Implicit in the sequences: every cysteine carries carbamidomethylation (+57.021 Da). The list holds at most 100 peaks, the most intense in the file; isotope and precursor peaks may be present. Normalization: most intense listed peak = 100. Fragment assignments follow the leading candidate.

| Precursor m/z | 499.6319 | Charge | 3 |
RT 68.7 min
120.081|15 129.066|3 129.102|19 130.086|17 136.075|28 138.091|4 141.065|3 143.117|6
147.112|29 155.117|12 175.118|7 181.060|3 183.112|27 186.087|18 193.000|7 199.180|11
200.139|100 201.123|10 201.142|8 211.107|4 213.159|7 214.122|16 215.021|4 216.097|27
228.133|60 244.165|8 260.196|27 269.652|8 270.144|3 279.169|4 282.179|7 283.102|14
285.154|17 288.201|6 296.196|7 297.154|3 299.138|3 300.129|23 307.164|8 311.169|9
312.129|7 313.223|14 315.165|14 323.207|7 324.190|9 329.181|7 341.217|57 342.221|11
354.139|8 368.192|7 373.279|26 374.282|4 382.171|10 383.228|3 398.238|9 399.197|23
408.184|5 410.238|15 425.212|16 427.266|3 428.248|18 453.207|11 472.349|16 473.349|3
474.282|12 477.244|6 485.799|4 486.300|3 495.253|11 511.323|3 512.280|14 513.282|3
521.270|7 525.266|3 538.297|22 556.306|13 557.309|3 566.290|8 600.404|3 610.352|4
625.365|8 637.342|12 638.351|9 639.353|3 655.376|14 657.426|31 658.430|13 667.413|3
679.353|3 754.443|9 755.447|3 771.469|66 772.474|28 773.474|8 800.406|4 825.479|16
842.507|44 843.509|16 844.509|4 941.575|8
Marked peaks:
  147.112 y1 +K
  260.196 y2 +I
  373.279 y3 +L
  472.349 y4 +V
  600.404 y5 +Q
  657.426 y6 +G
  771.469 y7 +N
  842.507 y8 +A
  941.575 y9 +V
  228.133 b2 +NL
  341.217 b3 +I
  428.248 b4 +S
  556.306 b5 +Q
  655.376 b6 +V
  129.102 y1-H2O
  130.086 y1-NH3
  754.443 y7-NH3
  825.479 y8-NH3
  211.107 b2-NH3
  323.207 b3-H2O
  324.190 b3-NH3
  410.238 b4-H2O
  538.297 b5-H2O
  200.139 a2
  313.223 a3
  183.112 internal IS-H2O
  186.087 internal AN
  201.123 internal IS
  213.159 internal VL
  216.097 internal SQ
  285.154 internal VAN
  297.154 internal SQV-H2O
  300.129 internal NGQ
  311.169 internal ISQ-H2O
  315.165 internal SQV
  329.181 internal ISQ
  398.238 internal GQVL
  399.197 internal NGQV
  201.142 a2 M+1
  342.221 b3 M+1
  374.282 y3 M+1
  473.349 y4 M+1
  557.309 b5 M+1
  658.430 y6 M+1
  755.447 y7-NH3 M+1
  772.474 y7 M+1
  773.474 y7 M+2
  843.509 y8 M+1
  844.509 y8 M+2
Leading candidate: NLISQVANGQVLIK
Estimated probability: 99%
Next best: none in contention
PTMs: none
Formula: C66H117N19O20
Intensity explained: 71%
Protein: Dolichyl-diphosphooligosaccharide--protein glycosyltransferase subunit 1 (OST1, P41543)
Residues: 425-438
Protein's organism: Saccharomyces cerevisiae
Residues whose order the peaks leave open: N1-L2

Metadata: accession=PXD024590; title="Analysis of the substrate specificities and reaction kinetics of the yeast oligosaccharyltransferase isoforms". Sample: Saccharomyces cerevisiae. The protease here was trypsin. Which instrument and fragmentation? Q Exactive and HCD.